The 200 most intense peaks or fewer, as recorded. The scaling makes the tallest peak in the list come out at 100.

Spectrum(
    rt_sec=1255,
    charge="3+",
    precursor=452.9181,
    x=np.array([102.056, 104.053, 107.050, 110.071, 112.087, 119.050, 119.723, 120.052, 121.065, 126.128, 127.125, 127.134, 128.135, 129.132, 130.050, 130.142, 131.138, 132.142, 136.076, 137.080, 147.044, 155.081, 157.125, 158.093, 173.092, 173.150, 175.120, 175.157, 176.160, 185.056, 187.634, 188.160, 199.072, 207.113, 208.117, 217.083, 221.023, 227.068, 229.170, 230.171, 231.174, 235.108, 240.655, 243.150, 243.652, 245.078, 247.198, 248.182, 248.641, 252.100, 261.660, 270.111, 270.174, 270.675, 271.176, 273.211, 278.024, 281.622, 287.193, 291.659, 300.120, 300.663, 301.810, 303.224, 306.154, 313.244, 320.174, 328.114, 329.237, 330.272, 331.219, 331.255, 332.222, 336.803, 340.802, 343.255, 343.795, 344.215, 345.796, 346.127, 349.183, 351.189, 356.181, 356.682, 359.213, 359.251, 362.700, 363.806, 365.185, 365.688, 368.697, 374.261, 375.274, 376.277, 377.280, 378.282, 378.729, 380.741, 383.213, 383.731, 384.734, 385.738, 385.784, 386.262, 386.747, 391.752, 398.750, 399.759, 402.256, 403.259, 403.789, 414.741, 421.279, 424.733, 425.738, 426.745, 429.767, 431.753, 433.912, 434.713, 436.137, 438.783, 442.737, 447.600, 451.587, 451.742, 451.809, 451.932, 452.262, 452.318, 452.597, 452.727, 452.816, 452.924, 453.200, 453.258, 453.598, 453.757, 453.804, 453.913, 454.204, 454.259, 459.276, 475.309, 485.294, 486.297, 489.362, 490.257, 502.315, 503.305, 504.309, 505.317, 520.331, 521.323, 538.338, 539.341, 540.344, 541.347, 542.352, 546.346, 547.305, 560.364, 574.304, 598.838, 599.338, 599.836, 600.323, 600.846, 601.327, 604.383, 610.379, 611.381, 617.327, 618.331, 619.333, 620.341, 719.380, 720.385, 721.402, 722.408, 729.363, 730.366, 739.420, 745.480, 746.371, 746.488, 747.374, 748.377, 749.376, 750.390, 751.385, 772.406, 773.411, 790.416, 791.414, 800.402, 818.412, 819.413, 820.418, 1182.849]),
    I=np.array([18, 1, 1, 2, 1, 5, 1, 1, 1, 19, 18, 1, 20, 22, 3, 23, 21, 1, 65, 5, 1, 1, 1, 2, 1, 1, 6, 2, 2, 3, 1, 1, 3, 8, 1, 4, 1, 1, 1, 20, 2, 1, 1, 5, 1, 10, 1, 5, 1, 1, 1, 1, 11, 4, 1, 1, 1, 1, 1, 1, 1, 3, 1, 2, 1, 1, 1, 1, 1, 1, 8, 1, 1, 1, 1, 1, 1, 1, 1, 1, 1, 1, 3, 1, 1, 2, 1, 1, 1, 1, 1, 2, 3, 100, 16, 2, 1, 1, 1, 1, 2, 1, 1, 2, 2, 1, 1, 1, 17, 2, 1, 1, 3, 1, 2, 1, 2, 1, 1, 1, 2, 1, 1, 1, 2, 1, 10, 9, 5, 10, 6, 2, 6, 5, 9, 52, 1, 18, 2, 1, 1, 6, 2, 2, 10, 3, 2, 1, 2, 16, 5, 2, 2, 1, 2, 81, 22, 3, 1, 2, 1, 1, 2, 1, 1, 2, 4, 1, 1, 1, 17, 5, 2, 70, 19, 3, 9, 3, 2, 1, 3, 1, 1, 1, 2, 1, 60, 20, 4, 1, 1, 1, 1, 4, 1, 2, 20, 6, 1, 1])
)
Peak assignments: 376.277 y(1) | 539.341 y(2) | 270.174 y(2)^2+ | 610.379 y(3) | 739.420 y(4) | 331.219 b(1) | 402.256 b(2) | 503.305 b(3) | 618.331 b(4) | 747.374 b(5) | 818.412 b(6) | 359.251 y(1)-NH3 | 261.660 y(2)-NH3^2+ | 485.294 b(3)-H2O | 600.323 b(4)-H2O | 729.363 b(5)-H2O | 800.402 b(6)-H2O | 303.224 a(1) | 374.261 a(2) | 475.309 a(3) | 719.380 a(5) | 790.416 a(6) | 155.081 internal AT-H2O | 173.092 internal AT | 199.072 internal TD-H2O | 207.113 internal AY-CO | 217.083 internal TD | 227.068 internal DE-H2O | 235.108 internal AY | 245.078 internal DE | 328.114 internal TDE-H2O | 346.127 internal TDE | 102.056 immonium E | 136.076 immonium Y | 230.171 intact tag | 126.128 reporter ion | 127.125 reporter ion | 127.134 reporter ion | 128.135 reporter ion | 129.132 reporter ion | 130.142 reporter ion | 131.138 reporter ion | 132.142 reporter ion M+1 | 137.080 immonium Y M+1 | 208.117 internal AY-CO M+1 | 231.174 intact tag M+1 | 270.675 y(2)^2+ M+1 | 271.176 y(2)^2+ M+2 | 332.222 b(1) M+1 | 377.280 y(1) M+1 | 378.282 y(1) M+2 | 403.259 b(2) M+1 | 486.297 b(3)-H2O M+1 | 504.309 b(3) M+1 | 505.317 b(3) M+2 | 540.344 y(2) M+1 | 541.347 y(2) M+2 | 542.352 y(2) M+3 | 601.327 b(4)-H2O M+1 | 611.381 y(3) M+1 | 619.333 b(4) M+1 | 620.341 b(4) M+2 | 720.385 a(5) M+1 | 730.366 b(5)-H2O M+1 | 748.377 b(5) M+1 | 749.376 b(5) M+2 | 791.414 a(6) M+1 | 819.413 b(6) M+1 | 820.418 b(6) M+2
Best candidate: [TMT6plex]-TATDEAYK[TMT6plex] (confidence 99%)
PTMs: a TMT 6/10/11-plex tag on the N-terminus and a TMT 6/10/11-plex tag on K8 | Theoretical neutral mass: 1355.7338 Da | Error: -1.0 ppm | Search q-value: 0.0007 | Protein match: Spectrin alpha chain, non-erythrocytic 1 (Sptan1, P16546) | Location: 595-602 | Protein's organism: Mus musculus

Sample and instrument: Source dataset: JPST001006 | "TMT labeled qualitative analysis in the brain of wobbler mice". Source organism: Mus musculus. The study compares brain proteomes of wobbler mice, a model of amyotrophic lateral sclerosis (ALS), with wild-type littermates. Samples were TMT-labelled, pooled and fractionated at high pH; each run is one fraction of the pooled mixture. Sample details: material: brain; tmt mix: wobbler and wild type; fraction: 5. The protease here was trypsin. Data were collected on Q Exactive.